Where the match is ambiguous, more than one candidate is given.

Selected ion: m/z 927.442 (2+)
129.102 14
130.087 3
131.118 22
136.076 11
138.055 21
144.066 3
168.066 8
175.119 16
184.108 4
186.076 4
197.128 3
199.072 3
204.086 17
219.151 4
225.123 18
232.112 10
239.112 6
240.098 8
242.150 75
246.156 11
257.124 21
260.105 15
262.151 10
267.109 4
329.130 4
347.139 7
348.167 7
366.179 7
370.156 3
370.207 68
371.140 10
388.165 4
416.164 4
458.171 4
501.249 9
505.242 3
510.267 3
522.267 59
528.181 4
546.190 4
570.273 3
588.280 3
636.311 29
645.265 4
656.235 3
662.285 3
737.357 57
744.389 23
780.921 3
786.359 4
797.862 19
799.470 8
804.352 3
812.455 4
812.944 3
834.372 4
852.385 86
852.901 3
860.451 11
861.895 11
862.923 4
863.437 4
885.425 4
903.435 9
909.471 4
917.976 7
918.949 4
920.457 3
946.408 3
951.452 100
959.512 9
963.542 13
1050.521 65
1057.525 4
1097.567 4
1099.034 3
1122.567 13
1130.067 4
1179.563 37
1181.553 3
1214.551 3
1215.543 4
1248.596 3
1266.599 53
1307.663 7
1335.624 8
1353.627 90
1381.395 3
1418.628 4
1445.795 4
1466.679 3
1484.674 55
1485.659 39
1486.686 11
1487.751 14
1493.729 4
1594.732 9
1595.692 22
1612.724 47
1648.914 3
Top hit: IQQMSSEVVDTNPYSR [99%]
Modifications: none | Elemental formula: C77H124N22O29S | Share of listed intensity explained: 69% | Protein: Ubiquitin-like modifier-activating enzyme 5 (100116228, A0A7M7IU94) | Species: Nasonia vitripennis | Order not fixed by the main ion series: I1-Q2, P13-Y14
Interpreted peaks: 175.119 [y1] | 262.151 [y2] | 522.267 [y4] | 636.311 [y5] | 737.357 [y6] | 852.385 [y7] | 951.452 [y8] | 1050.521 [y9] | 1179.563 [y10] | 1266.599 [y11] | 1353.627 [y12] | 1484.674 [y13] | 1612.724 [y14] | 242.150 [b2] | 370.207 [b3] | 501.249 [b4] | 588.280 [b5] | 804.352 [b7] | 505.242 [y4-17] | 834.372 [y7-18] | 1248.596 [y11-18] | 1335.624 [y12-18] | 1595.692 [y14-17] | 797.862 [y14-18^2] | 861.895 [y15-18^2] | 225.123 [b2-17] | 570.273 [b5-18] | 232.112 [internal QM-28] | 257.124 [internal QQ] | 260.105 [internal QM] | 329.130 [internal QMS-18] | 347.139 [internal QMS] | 388.165 [internal QQM] | 136.076 [immonium Y]
Likely co-fragmented peptide: NSC[Carbamidomethyl]GENAYVADEVVTAR, 2+, precursor 927.92. Ions: 246.156 [y2] | 860.451 [y8] | 959.512 [y9] | 1307.663 [y12] | 1493.729 [y14]

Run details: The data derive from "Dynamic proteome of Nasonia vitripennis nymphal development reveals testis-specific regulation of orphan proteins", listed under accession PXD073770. Sample origin: Nasonia vitripennis. Digestion protease: trypsin. The spectra were recorded on Q Exactive HF.